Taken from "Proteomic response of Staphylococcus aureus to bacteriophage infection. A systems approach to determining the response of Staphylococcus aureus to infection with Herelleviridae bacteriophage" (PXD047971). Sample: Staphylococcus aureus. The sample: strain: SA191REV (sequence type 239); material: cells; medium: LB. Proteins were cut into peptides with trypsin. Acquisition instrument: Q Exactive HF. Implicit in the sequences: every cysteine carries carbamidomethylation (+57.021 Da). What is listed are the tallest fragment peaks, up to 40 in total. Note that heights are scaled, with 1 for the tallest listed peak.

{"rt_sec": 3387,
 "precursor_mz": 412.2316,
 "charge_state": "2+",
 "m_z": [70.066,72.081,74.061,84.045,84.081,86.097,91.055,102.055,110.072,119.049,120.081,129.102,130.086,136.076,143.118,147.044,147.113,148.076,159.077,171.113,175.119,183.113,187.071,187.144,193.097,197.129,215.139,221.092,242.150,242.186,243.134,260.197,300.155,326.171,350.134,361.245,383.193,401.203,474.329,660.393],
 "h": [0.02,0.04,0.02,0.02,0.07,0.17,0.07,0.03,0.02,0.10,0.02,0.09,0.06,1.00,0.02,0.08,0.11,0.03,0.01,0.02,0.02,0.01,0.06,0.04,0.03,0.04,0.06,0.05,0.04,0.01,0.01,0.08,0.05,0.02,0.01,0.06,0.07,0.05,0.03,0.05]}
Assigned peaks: 147.113 (y_1+); 260.197 (y_2+); 361.245 (y_3+); 474.329 (y_4+); 660.393 (y_6+); 221.092 (b_2+); 350.134 (b_3+); 129.102 (y_1-H2O+); 130.086 (y_1-NH3+); 242.186 (y_2-H2O+); 193.097 (a_2+); 159.077 (int(GE-CO)); 187.071 (int(GE)); 187.144 (int(LT-CO)); 197.129 (int(LT-H2O)); 215.139 (int(LT)); 243.134 (int(EL)); 300.155 (int(GEL)); 401.203 (int(GELT)); 74.061 (imm(T)); 84.045 (imm(E-H2O)); 84.081 (imm(K-NH3)); 86.097 (imm(L/I)); 102.055 (imm(E)); 136.076 (imm(Y))
Candidate peptides:
#1 YGELTLK - firm, 98%
Modifications: none
Calculated monoisotopic mass: 822.4487 Da
Mass error: -0.1 ppm
Protein: Probable tRNA sulfurtransferase (thiI, Q931P5)
Residues: 10-16
Precursor neutral mass: 822.449 Da
Residues the ladder does not order: none